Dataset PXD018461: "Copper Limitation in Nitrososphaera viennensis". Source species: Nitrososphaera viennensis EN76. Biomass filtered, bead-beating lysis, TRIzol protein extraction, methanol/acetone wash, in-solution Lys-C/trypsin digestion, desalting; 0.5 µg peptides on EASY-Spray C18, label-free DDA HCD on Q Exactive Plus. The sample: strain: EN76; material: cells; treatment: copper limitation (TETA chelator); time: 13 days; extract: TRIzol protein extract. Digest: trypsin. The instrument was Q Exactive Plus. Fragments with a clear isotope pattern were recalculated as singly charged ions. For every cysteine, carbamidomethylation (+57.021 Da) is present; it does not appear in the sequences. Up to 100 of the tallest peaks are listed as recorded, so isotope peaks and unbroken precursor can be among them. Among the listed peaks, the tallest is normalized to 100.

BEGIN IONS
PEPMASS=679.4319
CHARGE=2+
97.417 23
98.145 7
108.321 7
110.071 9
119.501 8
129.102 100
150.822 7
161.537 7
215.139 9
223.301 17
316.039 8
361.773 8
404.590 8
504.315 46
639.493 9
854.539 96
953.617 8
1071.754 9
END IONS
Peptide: YLKVPGAILQKK
Estimated confidence: 0.60
Assignments: 129.102 y1-H2O, 854.539 y8, 504.315 b4, 953.617 y9